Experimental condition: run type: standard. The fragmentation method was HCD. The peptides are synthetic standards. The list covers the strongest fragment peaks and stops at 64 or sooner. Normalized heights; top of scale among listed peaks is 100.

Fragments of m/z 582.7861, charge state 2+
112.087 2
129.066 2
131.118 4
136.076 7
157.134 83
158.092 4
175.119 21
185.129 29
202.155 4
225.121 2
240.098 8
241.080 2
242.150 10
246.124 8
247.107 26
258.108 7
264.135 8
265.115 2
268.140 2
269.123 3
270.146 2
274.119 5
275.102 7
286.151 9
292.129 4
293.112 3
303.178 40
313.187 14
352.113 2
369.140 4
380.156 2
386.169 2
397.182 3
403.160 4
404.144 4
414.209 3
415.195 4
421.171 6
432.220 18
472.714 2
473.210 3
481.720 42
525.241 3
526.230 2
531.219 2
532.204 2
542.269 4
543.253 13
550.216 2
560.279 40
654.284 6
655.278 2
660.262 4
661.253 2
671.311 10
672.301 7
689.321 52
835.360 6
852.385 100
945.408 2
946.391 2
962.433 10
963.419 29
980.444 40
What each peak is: 175.12 (y(1)), 303.18 (y(2)), 432.22 (y(3)), 560.28 (y(4)), 689.32 (y(5)), 852.39 (y(6)), 980.44 (y(7)), 185.13 (b(2)), 313.19 (b(3)), 158.09 (y(1)-NH3), 286.15 (y(2)-NH3), 414.21 (y(3)-H2O), 415.20 (y(3)-NH3), 542.27 (y(4)-H2O), 543.25 (y(4)-NH3), 671.31 (y(5)-H2O), 672.30 (y(5)-NH3), 835.36 (y(6)-NH3), 962.43 (y(7)-H2O), 963.42 (y(7)-NH3), 481.72 (y(7)-H2O++), 157.13 (a(2)), 240.10 (internal EQ-H2O), 242.15 (internal LQ), 258.11 (internal EQ), 264.14 (internal QY-CO), 275.10 (internal YE-H2O), 292.13 (internal QY), 293.11 (internal YE), 386.17 (internal QEQ), 403.16 (internal QYE-H2O), 421.17 (internal QYE), 550.22 (internal YEQE), 112.09 (Imm-R-NH3), 136.08 (Imm-Y)
First choice: ALQYEQEQR
Estimated confidence: secure
Modified residues: none
Elemental formula: C49H77N15O18
Calculated mass: 1163.5571 Da
Precursor error: +0.5 ppm
Cleavages seen: 7 of 8
Measured neutral mass: 1163.558 Da
Order not shown by the fragments: A1-L2